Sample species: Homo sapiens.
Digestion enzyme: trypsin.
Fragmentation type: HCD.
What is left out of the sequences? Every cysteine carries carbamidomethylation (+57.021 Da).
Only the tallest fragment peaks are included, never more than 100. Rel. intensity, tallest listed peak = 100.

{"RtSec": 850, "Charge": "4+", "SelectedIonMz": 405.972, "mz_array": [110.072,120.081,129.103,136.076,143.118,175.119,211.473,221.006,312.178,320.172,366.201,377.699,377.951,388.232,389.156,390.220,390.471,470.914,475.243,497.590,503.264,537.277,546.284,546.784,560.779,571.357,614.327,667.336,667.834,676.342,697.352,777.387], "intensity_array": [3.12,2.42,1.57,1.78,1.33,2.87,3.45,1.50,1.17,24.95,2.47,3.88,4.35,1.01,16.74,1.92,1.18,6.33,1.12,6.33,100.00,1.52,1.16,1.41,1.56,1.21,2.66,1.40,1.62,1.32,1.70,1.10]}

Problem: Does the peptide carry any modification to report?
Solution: Modifications to report: none.

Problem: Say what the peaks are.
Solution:
y1	175.119
y3	388.232
y5	614.327
y6	777.387
y9^2	546.284
y11^3	470.914
y12^3	503.264
y12^4	377.699
y9-H2O^2	537.277
y11-NH3^2	697.352
int. YR	320.172
immonium Y	136.076
y12^4 isotope	377.951
y9^2 isotope	546.784

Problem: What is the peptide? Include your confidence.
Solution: IPYRGTRYPEVNR 0.99